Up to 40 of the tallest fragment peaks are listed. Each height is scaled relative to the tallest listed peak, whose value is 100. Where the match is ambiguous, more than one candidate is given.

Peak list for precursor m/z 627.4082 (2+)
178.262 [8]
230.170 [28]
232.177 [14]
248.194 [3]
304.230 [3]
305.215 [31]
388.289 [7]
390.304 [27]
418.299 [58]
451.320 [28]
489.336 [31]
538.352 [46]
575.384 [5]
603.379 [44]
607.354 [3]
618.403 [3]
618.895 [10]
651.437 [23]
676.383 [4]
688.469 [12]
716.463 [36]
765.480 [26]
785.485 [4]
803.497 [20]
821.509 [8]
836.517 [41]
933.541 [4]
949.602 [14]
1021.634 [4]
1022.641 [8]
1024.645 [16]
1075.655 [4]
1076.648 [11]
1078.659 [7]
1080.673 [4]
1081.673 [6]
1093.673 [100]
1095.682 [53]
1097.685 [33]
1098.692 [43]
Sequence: [+304.2071]-LAGGISK[+304.2071]
Assignment confidence: possible, 50%
Alternative assignments: [+304.2071]-LGAGISK[+304.2071] (unlikely, 25%)
Two adjacent residues could be the other way round.
Annotated peaks (first sequence): [(418.30, "b1"), (538.35, "y2"), (603.38, "b4"), (836.52, "y6"), (716.46, "b5"), (489.34, "b2"), (305.22, "tag ion"), (451.32, "y1"), (390.30, "a1"), (765.48, "y5"), (651.44, "y3"), (803.50, "b6"), (688.47, "a5"), (618.90, "precursor-NH3 2+"), (575.38, "a4"), (785.49, "b6-H2O"), (618.40, "precursor-H2O 2+")]

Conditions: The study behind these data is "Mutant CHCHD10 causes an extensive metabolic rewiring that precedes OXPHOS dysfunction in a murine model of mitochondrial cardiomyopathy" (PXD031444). Origin (species): Mus musculus. Sample details: material: heart. The protease here was trypsin. Acquisition: HCD on Orbitrap Fusion Lumos.